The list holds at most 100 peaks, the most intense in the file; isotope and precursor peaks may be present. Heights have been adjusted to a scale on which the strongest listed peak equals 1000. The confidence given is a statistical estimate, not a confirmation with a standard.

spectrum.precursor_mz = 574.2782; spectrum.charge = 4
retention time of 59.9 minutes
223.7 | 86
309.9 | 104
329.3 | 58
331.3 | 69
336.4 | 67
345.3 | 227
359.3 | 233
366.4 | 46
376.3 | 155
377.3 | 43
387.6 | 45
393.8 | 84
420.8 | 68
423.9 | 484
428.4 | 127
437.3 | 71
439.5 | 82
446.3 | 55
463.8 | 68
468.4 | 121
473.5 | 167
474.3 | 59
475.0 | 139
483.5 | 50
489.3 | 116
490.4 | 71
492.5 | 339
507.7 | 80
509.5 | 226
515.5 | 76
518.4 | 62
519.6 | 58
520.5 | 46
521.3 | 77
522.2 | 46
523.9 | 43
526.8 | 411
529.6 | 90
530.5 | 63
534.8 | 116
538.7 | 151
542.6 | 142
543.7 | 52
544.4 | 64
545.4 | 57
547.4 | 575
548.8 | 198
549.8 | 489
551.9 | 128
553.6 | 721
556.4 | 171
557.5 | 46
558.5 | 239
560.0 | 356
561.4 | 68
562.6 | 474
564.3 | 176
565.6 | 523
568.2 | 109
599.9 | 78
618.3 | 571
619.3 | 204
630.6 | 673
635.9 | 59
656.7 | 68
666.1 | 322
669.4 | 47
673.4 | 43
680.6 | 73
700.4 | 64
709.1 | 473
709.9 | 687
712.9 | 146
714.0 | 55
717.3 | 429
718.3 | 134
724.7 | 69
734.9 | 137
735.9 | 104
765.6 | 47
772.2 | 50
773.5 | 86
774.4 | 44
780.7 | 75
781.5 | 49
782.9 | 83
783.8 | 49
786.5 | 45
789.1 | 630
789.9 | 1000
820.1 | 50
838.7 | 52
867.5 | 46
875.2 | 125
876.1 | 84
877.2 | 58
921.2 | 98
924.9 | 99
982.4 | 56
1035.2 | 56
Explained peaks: 630.6: y10(2+) | 789.1: y13(2+) | 618.3: b3 | 709.1: y12(2+) | 717.3: b4 | 526.8: y13(3+) | 560.0: y14(3+) | 492.5: y8(2+) | 666.1: y11(2+) | 619.3: b3 isotope | 548.8: y9(2+) | 473.5: y12(3+) | 718.3: b4 isotope | 489.3: b2 | 924.9: b14(2+) | 223.7: y3(2+) | 331.3: y2 | 561.4: y4 | 329.3: b1 | 446.3: y3 | 867.5: b13(2+)
Best candidate: [TMT6plex]-VC[Carbamidomethyl]EVC[Carbamidomethyl]SAYLGLHDN[Deamidated]DRR [fairly high]
Modifications: a TMT 6/10/11-plex tag on the N-terminus, carbamidomethylation on C2, carbamidomethylation on C5 and deamidation on N14
Elemental formula: C92[13C]4H153N28[15N]O32S2
Calculated monoisotopic mass: 2293.0782 Da
Precursor error: +2.4 ppm
Intensity explained: 33%
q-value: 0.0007
Measured neutral mass: 2293.084 Da
Order not shown by the fragments: G10-D13

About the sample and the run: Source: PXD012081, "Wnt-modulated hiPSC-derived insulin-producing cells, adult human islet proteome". Sample origin: Homo sapiens. The sample: run type: fraction series; material: hiPSC-derived pancreatic endocrine cells and adult pancreatic islets (mixed in TMT pool); extract: basic pH reversed-phase peptide fraction. Cleavage enzyme: trypsin. The mass spectrometer used was Orbitrap Fusion, with CID as the fragmentation method. Low-resolution MS/MS; allow 0.5 m/z on fragment masses.